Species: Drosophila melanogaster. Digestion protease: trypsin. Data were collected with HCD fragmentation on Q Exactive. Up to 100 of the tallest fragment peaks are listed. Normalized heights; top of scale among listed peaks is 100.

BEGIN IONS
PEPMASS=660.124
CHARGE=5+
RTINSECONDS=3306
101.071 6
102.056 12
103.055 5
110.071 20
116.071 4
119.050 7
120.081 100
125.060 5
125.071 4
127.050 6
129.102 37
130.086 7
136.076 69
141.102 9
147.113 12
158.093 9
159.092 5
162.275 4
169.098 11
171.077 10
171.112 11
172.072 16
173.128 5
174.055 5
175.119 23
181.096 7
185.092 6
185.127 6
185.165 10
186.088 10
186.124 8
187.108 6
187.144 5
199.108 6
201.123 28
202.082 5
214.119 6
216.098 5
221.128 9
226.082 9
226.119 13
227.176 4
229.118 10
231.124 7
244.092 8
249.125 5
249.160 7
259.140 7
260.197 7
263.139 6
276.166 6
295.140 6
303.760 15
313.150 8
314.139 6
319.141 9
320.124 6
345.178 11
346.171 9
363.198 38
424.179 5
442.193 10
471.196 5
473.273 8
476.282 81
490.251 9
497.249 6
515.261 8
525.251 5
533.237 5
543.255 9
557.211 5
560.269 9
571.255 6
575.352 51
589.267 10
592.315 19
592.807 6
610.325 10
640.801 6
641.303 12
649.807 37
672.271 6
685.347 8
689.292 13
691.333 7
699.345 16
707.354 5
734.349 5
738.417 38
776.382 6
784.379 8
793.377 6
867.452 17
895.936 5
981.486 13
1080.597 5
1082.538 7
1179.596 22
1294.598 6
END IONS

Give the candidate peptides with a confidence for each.
1) KTDKHPASNFGDVSTFGNVDPTNEYVISTR (confident)

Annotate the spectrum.
immonium F 120.081; y4 476.282; immonium Y 136.076; y5 575.352; y6 738.417; y3 363.198; b12^2 649.807; internal IS 201.123; y1 175.119; y10 1179.596; immonium H 110.071; b5-H2O 592.315; y7 867.452; internal GN 172.072; b13^2 699.345; y8 981.486; b12-NH3^2 641.303; immonium E 102.056; internal PT-CO 171.112; b3 345.178; internal PA 169.098; internal PTNE 442.193; b5 610.325; y3-NH3 346.171; y1-NH3 158.093; internal PA-CO 141.102; internal NFG 319.141; internal TF-CO 221.128; internal NE-H2O 226.082; b9^2 490.251; internal PTN 313.150; b4 473.273; internal NV-CO 186.124; internal NE 244.092; b15-H2O^2 784.379; y9 1082.538; internal PT-H2O 181.096; y2-NH3 259.140; b15^2 793.377; y2 276.166; internal PT 199.108; internal NV 214.119; b12-H2O^2 640.801; internal PTN-H2O 295.140; internal VS 187.108; internal YV 263.139; internal FGD 320.124; b14-NH3^2 734.349; internal IS-CO 173.128; internal SN 202.082; internal TF 249.125; internal TN 216.098

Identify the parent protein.
Arginine kinase 1 (Argk1, P48610), residues 95 to 124.